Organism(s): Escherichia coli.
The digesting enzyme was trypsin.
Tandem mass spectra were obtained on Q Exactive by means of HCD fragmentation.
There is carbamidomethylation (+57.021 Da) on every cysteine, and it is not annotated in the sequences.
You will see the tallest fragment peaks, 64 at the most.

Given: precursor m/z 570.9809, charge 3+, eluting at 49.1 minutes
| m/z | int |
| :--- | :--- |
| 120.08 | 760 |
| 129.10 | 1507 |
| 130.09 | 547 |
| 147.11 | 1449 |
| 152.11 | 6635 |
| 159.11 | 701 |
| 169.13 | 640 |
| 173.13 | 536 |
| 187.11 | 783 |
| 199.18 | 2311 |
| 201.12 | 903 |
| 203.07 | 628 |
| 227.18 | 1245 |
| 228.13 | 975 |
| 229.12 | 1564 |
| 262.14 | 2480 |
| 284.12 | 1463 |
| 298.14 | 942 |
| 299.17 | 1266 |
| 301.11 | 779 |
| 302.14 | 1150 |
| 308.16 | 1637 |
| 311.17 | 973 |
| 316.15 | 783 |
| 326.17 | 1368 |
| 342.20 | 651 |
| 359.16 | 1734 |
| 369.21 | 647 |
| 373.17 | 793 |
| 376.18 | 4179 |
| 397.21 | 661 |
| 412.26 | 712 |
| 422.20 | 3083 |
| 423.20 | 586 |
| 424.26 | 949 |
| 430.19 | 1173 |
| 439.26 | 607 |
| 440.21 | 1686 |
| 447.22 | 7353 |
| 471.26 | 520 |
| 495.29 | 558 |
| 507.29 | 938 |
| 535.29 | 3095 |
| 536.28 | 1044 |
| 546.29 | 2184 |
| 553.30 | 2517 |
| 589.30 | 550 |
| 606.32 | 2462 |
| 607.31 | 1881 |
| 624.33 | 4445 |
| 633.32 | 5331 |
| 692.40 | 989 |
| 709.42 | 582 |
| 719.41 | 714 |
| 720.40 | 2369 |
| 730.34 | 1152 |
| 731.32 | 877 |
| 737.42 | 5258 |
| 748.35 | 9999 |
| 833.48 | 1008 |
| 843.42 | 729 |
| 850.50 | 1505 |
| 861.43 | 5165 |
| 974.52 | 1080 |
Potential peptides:
* EK[+68.0262]NLALLLDSVANDK, probability 0.99
PTMs: crotonylation on K2
Elemental formula: C75H127N19O26
Calculated monoisotopic mass: 1709.9200 Da
Error: +0.5 ppm
Cleavages seen: 13 of 14
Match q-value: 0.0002
From protein: Cytosol non-specific dipeptidase (pepD, P15288)
Position in protein: 295-309
Species: Escherichia coli
Annotation: y1 at 147.11, y2 at 262.14, y3 at 376.18, y4 at 447.22, y5 at 546.29, y6 at 633.32, y7 at 748.35, y8 at 861.43, y9 at 974.52, b2 at 326.17, b3 at 440.21, b4 at 553.30, b5 at 624.33, b6 at 737.42, b6++ at 369.21, b7 at 850.50, y1-H2O at 129.10, y1-NH3 at 130.09, y3-NH3 at 359.16, y4-NH3 at 430.19, y7-H2O at 730.34, y7-NH3 at 731.32, y8-H2O at 843.42, b2-H2O at 308.16, b3-H2O at 422.20, b4-H2O at 535.29, b5-H2O at 606.32, b5-NH3 at 607.31, b6-H2O at 719.41, b6-NH3 at 720.40, b7-NH3 at 833.48, a6 at 709.42, internal-SV-CO at 159.11, internal-SV at 187.11, internal-LL-CO at 199.18, internal-LD-CO at 201.12, internal-DS at 203.07, internal-LL at 227.18, internal-NL at 228.13, internal-LD at 229.12, internal-DSV-H2O at 284.12, internal-LDS-H2O at 298.14, internal-NLA at 299.17, internal-AND at 301.11, internal-DSV at 302.14, internal-K[+68.0262]N at 311.17, internal-LDS at 316.15, internal-LLD at 342.20, internal-DSVA at 373.17, internal-NLAL at 412.26, internal-K[+68.0262]NL at 424.26, internal-K[+68.0262]NLA at 495.29